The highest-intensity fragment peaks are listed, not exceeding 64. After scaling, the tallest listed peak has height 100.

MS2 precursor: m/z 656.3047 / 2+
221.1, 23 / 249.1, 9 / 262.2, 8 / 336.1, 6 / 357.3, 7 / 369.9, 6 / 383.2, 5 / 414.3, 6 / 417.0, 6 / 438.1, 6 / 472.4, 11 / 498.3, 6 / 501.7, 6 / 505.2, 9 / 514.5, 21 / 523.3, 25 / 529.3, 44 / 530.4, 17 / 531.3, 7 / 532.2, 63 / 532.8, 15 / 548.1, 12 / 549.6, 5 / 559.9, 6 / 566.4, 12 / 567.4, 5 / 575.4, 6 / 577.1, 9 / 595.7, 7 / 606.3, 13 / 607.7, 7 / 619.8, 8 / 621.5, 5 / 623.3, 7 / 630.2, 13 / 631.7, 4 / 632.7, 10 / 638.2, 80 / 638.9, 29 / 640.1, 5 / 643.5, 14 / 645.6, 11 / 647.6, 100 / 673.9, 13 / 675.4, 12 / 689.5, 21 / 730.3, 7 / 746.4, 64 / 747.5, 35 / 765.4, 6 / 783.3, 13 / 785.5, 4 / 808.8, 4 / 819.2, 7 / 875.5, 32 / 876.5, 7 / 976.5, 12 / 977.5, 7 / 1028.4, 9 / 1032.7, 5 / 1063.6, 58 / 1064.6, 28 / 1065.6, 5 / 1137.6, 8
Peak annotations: 221.1 is a2 | 249.1 is b2 | 262.2 is y2 | 336.1 is b3 | 357.3 is y3-H2O | 472.4 is y4 | 523.3 is y10-H2O++ | 529.3 is y5 | 530.4 is y5 isotope | 532.2 is y10++ | 566.4 is b5 | 567.4 is b5 isotope | 623.3 is b6 | 647.6 is p-H2O++ | 689.5 is y6 | 746.4 is y7 | 747.5 is y7 isotope | 765.4 is b7-H2O | 783.3 is b7 | 875.5 is y8 | 876.5 is y8 isotope | 976.5 is y9 | 977.5 is y9 isotope | 1032.7 is b10-H2O | 1063.6 is y10 | 1064.6 is y10 isotope | 1137.6 is b11
Suggested sequence: TFSTEGC[+57.0215]GPLSR
Probability correct: 99%
PTMs: carbamidomethylation on C7; Precursor mass error: +1.8 ppm; Matched intensity: 61%; Backbone bonds with an ion: 9 of 11; Taxon: Acanthamoeba castellanii; Measured neutral mass: 1310.595 Da; Order taken from the database: T1-F2, P9-L10

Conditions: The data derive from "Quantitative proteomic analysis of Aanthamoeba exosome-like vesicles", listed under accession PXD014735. Sample from Acanthamoeba castellanii. Sample conditions: strain: ATCC 30010; material: extracellular vesicles from culture supernatant; medium: PYG medium (proteose peptone yeast extract glucose); extract: exosome-like vesicle protein, trypsin digest, desalted. The digest was prepared with trypsin. Fragment spectra were generated by CID and measured on LTQ Orbitrap. Fragment tolerance: 0.5 m/z.